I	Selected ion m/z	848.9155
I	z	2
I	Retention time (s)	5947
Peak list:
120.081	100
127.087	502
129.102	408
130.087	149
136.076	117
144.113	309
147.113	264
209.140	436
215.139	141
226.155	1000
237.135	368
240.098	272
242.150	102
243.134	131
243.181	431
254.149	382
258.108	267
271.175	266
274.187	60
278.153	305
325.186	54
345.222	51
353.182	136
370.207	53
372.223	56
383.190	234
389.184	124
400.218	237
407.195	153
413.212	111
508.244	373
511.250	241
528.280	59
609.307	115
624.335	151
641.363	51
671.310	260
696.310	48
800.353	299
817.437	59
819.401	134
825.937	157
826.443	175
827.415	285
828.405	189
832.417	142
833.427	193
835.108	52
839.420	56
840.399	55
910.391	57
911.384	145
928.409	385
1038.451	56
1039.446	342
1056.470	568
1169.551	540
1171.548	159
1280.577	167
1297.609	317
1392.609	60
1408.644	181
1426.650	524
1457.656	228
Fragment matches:
147.113  y1 +K
278.153  y2 +M
407.195  y3 +E
508.244  y4 +T
671.310  y5 +Y
800.353  y6 +E
928.409  y7 +Q
1056.470  y8 +Q
1169.551  y9 +L
1297.609  y10 +Q
1426.650  y11 +E
271.175  b2 +(carb)-KV
400.218  b3 +E
528.280  b4 +Q
641.363  b5 +L
129.102  y1-H2O
130.087  y1-NH3
389.184  y3-H2O
910.391  y7-H2O
911.384  y7-NH3
1038.451  y8-H2O
1039.446  y8-NH3
1280.577  y10-NH3
1408.644  y11-H2O
254.149  b2-NH3
383.190  b3-NH3
511.250  b4-NH3
624.335  b5-NH3
144.113  a1
243.181  a2
372.223  a3
840.399  p-NH3++
240.098  internal EQ-H2O
242.150  internal QL
258.108  internal EQ
370.207  internal QLQ
136.076  immonium Y
Best hit: (carb)-KVEQLQQEYTEMK
How sure: confident
Molecular formula: C72H117N19O26S; Calculated monoisotopic mass: 1695.8138 Da; Error: +1.6 ppm; Matched intensity: 63%; Precursor neutral mass: 1695.816 Da; Order not shown by the fragments: K1-V2

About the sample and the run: Sample origin: Homo sapiens. Recorded for this sample: strain: LoVo. The protease used was trypsin. Fragmentation type: HCD.